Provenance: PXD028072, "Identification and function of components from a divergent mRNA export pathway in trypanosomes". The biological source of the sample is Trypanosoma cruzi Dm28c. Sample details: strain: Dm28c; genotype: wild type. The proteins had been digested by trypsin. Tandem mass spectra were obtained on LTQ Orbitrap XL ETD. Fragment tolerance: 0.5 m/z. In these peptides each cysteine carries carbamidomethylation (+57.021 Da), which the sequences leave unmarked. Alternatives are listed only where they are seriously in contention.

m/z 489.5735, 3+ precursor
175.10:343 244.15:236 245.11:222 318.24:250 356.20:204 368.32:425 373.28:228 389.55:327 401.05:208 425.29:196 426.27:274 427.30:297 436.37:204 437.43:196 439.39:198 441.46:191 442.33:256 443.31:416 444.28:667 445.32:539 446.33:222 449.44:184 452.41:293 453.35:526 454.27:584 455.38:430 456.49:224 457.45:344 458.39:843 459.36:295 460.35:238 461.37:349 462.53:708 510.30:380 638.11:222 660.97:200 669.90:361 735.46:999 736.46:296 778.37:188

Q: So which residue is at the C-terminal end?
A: Arginine, i.e. R.

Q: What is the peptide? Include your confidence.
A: KEDDPM(+15.99)PQHVVR
Estimated confidence: 99%

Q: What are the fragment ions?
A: y1 175.10 | y3-NH3 or b3-NH3 356.20 | y6^2+ 368.32 | y3 373.28 | y4 510.30 | y11-H2O^2+ 660.97 | y11^2+ 669.90 | y6 735.46 | y6 isotope 736.46

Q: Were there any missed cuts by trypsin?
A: 1, after K1.

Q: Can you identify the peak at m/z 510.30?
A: m/z 510.30 is labelled y4, which refers to the last 4 residues (HVVR), charge 1+.

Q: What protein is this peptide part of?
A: Flagellum targeting protein kharon1 (TCDM_03483, V5B3K7), residues 119 to 130.